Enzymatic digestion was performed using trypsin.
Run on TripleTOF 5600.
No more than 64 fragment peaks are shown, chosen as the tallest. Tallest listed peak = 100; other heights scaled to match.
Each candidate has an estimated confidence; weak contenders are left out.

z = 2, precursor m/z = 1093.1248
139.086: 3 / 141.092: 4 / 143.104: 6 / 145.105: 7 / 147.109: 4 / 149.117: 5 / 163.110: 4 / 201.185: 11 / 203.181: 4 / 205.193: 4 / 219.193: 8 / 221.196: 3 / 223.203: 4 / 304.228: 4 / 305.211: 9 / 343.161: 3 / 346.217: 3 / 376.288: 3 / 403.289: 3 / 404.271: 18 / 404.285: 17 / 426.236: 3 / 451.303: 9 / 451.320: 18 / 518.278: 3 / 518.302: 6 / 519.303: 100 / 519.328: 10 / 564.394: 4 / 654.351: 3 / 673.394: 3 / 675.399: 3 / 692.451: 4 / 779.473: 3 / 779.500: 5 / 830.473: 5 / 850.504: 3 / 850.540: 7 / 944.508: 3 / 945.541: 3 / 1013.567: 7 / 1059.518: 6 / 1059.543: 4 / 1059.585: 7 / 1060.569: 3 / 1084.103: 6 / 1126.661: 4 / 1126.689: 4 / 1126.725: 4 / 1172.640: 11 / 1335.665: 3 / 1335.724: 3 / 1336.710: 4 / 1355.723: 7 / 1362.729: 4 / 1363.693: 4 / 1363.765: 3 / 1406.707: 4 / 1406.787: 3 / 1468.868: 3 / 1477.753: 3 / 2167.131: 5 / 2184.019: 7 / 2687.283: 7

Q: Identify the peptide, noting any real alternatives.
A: (itraq8)-VDPTLNDLYASQLK(itraq8) [very strong, 99%]

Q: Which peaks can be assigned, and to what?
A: [(519.303, "b2"), (451.320, "y1"), (404.285, "b1"), (1172.640, "b8"), (305.211, "intact tag"), (1355.723, "y9"), (850.540, "y5"), (1084.103, "precursor-H2O^2+"), (779.500, "y4"), (1059.543, "b7"), (564.394, "y2"), (1126.689, "y7"), (692.451, "y3"), (426.236, "internal-PTLN"), (376.288, "a1"), (1335.724, "b9"), (343.161, "internal-LND")]

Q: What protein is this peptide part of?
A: Peroxidase (Ahy_B05g079661, A0A444ZAI4), residues 218 to 231; the same sequence is also encoded elsewhere (other genes: 1).